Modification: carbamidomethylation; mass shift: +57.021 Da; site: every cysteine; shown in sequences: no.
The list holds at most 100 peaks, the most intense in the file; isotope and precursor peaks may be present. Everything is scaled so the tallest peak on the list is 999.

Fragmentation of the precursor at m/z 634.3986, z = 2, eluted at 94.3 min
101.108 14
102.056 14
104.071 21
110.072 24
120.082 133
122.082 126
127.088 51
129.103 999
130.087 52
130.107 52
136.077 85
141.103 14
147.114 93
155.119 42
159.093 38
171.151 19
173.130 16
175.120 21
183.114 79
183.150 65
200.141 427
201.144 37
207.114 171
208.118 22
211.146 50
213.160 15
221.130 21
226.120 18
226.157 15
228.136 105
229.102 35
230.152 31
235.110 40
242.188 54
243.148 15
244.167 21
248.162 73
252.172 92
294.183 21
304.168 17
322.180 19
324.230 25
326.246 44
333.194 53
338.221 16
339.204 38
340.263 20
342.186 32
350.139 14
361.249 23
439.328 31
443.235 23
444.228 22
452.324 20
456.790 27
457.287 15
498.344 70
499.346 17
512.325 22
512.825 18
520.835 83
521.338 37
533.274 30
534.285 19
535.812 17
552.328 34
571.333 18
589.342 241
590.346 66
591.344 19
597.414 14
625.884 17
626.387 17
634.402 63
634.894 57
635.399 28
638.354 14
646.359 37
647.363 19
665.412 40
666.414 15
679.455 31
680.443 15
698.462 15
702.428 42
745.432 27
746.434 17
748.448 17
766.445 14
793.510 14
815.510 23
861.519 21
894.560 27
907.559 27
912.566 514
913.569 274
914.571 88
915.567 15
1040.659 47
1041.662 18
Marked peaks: immonium K (101.108) | y(1)-H2O (129.103) | y(1)-NH3 (130.087) | y(1)-H2O M+1 (130.107) | y(1) (147.114) | a(2) (200.141) | a(2) M+1 (201.144) | b(2) (228.136) | y(2)-H2O (230.152) | y(2) (248.162) | int. PLL (324.230) | b(3)-H2O (338.221) | b(3)-NH3 (339.204) | int. LPM (342.186) | y(3) (361.249) | int. PMLT (443.235) | int. LKPL (452.324) | y(8)^2+ (456.790) | y(9)-NH3^2+ (512.325) | y(9)-NH3^2+ M+1 (512.825) | y(9)^2+ (520.835) | y(9)^2+ M+1 (521.338) | int. PLLPM (552.328) | y(5)-H2O (571.333) | y(5) (589.342) | y(5) M+1 (590.346) | y(5) M+2 (591.344) | prec-NH3^2+ (625.884) | prec-NH3^2+ M+1 (626.387) | prec^2+ (634.402) | int. PLLPML (665.412) | int. PLLPML M+1 (666.414) | b(6) (679.455) | y(6) (702.428) | y(7) (815.510) | y(8)-H2O (894.560) | b(8) (907.559) | y(8) (912.566) | y(8) M+1 (913.569) | y(8) M+2 (914.571) | y(8) M+3 (915.567) | y(9) (1040.659) | y(9) M+1 (1041.662)
Interpretation: NLKPLLPMLTK (prob. 99%)
Intensity explained: 66%

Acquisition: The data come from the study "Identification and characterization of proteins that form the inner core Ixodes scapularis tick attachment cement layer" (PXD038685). Species listed for the study: Ixodes scapularis and Oryctolagus cuniculus. enzyme=trypsin. Recorded on Q Exactive HF.